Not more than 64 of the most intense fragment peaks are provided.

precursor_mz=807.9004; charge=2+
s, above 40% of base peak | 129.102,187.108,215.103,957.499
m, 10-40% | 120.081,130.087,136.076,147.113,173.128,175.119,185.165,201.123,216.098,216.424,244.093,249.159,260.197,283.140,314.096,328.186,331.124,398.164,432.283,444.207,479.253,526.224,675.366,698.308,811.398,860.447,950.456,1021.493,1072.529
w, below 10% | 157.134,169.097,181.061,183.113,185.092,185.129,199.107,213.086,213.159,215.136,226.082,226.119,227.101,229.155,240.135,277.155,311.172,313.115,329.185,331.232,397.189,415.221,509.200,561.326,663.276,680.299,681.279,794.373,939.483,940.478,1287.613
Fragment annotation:
147.113 → y1 +K
260.197 → y2 +I
331.232 → y3 +A
432.283 → y4 +T
561.326 → y5 +E
675.366 → y6 +N
860.447 → y8 +GQ
957.499 → y9 +P
479.253 → y9^2+
1072.529 → y10 +D
1287.613 → y12 +SQ
215.103 → b2 +DV
328.186 → b3 +L
415.221 → b4 +S
129.102 → y1-H2O
130.087 → y1-NH3
939.483 → y9-H2O
940.478 → y9-NH3
794.373 → b8-H2O
187.108 → a2
157.134 → int. AI-CO
173.128 → int. LS-CO
183.113 → int. LS-H2O
185.092 → int. DP-CO
185.129 → int. AI
185.165 → int. VL-CO
201.123 → int. LS
213.086 → int. DP
213.159 → int. VL
216.098 → int. SQ
244.093 → int. QD
283.140 → int. PGQ
313.115 → int. SQD-H2O
331.124 → int. SQD
398.164 → int. QDPG
444.207 → int. LSQD
526.224 → int. PGQNE
Leading candidate: DVLSQDPGQNETAIK (0.99)
Modified residues: none
Calculated monoisotopic mass: 1613.7897 Da
Mass error: -2.1 ppm
Matched intensity: 74%
Protein: PCI-domain-containing protein (AA0117_g4898, A0A177DBN7)
Position in protein: 30-44
Order not fixed by the main ion series: D1-V2, G8-Q9

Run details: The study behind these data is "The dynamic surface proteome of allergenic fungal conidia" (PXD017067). Conditions of this sample: organism: Alternaria alternata; material: resting conidia. Proteins were subjected to digestion with trypsin. For these measurements the instrument was Q Exactive.